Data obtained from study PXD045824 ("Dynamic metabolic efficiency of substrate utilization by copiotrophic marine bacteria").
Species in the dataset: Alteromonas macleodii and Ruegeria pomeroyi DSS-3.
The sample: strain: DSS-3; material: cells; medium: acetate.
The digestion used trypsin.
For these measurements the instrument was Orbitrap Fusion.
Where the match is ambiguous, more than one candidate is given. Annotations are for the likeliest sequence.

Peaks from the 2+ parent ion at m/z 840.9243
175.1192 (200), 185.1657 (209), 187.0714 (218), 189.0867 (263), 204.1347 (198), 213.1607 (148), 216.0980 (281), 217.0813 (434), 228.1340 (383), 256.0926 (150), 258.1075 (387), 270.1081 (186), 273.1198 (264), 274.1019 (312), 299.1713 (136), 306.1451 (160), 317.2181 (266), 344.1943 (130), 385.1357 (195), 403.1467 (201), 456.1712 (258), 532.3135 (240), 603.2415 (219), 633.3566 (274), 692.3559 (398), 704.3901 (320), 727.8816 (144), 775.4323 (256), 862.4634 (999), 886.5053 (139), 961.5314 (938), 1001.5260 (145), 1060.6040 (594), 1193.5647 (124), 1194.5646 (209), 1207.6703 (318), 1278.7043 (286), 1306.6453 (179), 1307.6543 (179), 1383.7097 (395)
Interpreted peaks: [(204.1347, "y2"), (317.2181, "y3"), (532.3135, "y5"), (633.3566, "y6"), (704.3901, "y7"), (775.4323, "y8"), (862.4634, "y9"), (961.5314, "y10"), (1060.6040, "y11"), (1207.6703, "y12"), (1278.7043, "y13"), (217.0813, "b2"), (274.1019, "b3"), (403.1467, "b4"), (256.0926, "b3-18"), (385.1357, "b4-18"), (456.1712, "b5-18"), (603.2415, "b6-18"), (189.0867, "a2"), (187.0714, "internal-EG"), (216.0980, "internal-SQ"), (258.1075, "internal-GEA"), (299.1713, "internal-QLG")]
Top candidate: SEGEAFVVSAATSQLGK (99%)
Modifications: none
Molecular formula: C72H117N19O27
Precursor error: -1.5 ppm
Bonds covered: 13 of 16
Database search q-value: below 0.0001
From protein: Oxidoreductase, zinc-binding dehydrogenase family (SPO1852, Q5LSB6)
Protein positions: 155-171
Order not shown by the fragments: S1-E2, S13-Q14, G16-K17